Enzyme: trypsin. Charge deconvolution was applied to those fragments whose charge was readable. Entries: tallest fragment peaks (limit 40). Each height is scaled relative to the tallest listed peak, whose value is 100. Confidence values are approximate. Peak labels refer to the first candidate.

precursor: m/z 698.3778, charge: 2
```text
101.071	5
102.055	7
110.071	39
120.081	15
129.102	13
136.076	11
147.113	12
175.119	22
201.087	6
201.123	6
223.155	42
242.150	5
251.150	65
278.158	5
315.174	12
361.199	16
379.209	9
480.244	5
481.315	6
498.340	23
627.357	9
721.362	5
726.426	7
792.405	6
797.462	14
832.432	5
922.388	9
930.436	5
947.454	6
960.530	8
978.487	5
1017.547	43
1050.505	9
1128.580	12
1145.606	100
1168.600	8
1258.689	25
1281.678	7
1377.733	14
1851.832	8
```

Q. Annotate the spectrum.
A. 101.071 imm(Q), 110.071 imm(H), 136.076 imm(Y), 175.119 y1, 223.155 a2, 242.150 int. LQ, 251.150 b2, 361.199 b3-18, 379.209 b3, 627.357 y6, 726.426 y7, 797.462 y8, 960.530 y9, 1017.547 y10, 1128.580 y11-17, 1145.606 y11, 1258.689 y12

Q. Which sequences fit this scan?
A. HLQGYAVAGNPLR
Certainty: very strong